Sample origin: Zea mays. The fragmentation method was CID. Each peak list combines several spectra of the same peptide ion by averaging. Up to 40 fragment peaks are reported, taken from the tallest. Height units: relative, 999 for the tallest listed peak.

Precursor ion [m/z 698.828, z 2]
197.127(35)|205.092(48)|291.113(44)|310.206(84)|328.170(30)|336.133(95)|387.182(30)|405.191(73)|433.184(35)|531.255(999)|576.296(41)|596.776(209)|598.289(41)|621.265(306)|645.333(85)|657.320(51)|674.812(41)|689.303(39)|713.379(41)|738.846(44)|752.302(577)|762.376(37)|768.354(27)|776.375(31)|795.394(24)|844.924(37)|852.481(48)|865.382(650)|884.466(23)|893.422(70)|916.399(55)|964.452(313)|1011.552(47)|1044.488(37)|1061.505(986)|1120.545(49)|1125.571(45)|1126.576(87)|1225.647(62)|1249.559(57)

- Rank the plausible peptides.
  1. FGMPVLMSEEEK | 99%

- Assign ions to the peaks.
  197.127: int(PV), 205.092: b2, 310.206: int(PVL), 336.133: b3, 387.182: y3-H2O, 405.191: y3, 433.184: b4, 531.255: y9^2+, 596.776: y10^2+, 621.265: y5, 645.333: b6, 657.320: int(PVLMSE), 752.302: y6, 776.375: b7, 865.382: y7, 964.452: y8, 1044.488: y9-NH3, 1061.505: y9, 1249.559: y11

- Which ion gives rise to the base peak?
  Ion: y9^2+. m/z: 531.255. Corresponds to the last 9 residues (PVLMSEEEK), charge 2+.